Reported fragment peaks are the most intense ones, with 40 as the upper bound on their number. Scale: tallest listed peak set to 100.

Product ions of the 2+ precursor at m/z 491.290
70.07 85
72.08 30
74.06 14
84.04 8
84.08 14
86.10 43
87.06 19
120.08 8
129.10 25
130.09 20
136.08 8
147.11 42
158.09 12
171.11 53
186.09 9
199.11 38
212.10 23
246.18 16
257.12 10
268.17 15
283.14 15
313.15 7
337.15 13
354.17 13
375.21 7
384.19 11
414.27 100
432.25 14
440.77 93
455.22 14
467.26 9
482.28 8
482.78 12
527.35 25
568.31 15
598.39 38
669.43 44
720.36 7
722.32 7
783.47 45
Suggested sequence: TPNAAIPAVK 0.99
PTMs: none
Calculated monoisotopic mass: 980.5655 Da
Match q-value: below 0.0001
Taxon: Nezara viridula
Order taken from the database: P7-A8
Peaks accounted for:
70.07: immonium P
72.08: immonium V
74.06: a1
84.08: immonium K-NH3
86.10: immonium L/I
87.06: immonium N
129.10: y1-H2O
130.09: y1-NH3
147.11: y1
158.09: internal NA-CO
171.11: a2
186.09: internal NA
199.11: b2
212.10: internal PN
246.18: y2
257.12: internal NAA
268.17: internal PAV
283.14: internal PNA
313.15: b3
354.17: internal PNAA
384.19: b4
414.27: y4
432.25: y9-NH3(2+)
440.77: y9(2+)
455.22: b5
467.26: internal PNAAI
482.28: prec-H2O(2+)
482.78: prec-NH3(2+)
527.35: y5
568.31: b6
598.39: y6
669.43: y7
783.47: y8

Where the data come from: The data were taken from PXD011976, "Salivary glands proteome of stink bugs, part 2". In terms of species, the sample is from Nezara viridula. Recorded for this sample: material: salivary glands; sex and stage: mature female; extract: soluble protein extract, trypsin digest. The digesting enzyme was trypsin. The data come from Q Exactive Plus.